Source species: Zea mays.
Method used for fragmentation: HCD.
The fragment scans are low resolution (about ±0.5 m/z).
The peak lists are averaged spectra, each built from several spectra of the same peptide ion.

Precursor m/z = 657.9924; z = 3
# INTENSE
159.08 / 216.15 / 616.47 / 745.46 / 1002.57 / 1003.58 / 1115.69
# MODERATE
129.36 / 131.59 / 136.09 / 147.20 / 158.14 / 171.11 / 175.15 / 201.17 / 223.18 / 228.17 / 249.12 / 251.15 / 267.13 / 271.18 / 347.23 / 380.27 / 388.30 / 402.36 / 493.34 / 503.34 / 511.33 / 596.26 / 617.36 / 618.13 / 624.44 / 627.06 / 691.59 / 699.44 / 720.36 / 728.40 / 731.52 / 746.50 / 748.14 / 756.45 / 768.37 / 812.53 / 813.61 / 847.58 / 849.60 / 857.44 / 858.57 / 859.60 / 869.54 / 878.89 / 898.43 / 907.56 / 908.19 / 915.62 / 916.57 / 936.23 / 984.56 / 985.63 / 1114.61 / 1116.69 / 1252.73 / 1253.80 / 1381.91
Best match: TGGMMLEHISGLEIDNVR
Confidence in the match: 0.99
Theoretical neutral mass: 1970.9554 Da
Bond coverage: 16 of 17
Peak labels: [(158.14, "y1-NH3"), (159.08, "b2"), (175.15, "y1"), (216.15, "b3"), (347.23, "b4"), (388.30, "y3"), (503.34, "y4"), (616.47, "y5"), (617.36, "y5 M+1"), (624.44, "y17+++"), (627.06, "y11++"), (691.59, "y12++"), (720.36, "b7"), (728.40, "y6-NH3"), (745.46, "y6"), (746.50, "y6 M+1"), (748.14, "y13++"), (813.61, "y14++"), (857.44, "b8"), (858.57, "y7"), (859.60, "y7 M+1"), (878.89, "y15++"), (907.56, "y16++"), (915.62, "y8"), (916.57, "y8 M+1"), (936.23, "y17++"), (984.56, "y9-H2O"), (985.63, "y9-NH3"), (1002.57, "y9"), (1003.58, "y9 M+1"), (1114.61, "b11"), (1115.69, "y10"), (1116.69, "y10 M+1"), (1252.73, "y11"), (1253.80, "y11 M+1"), (1381.91, "y12")]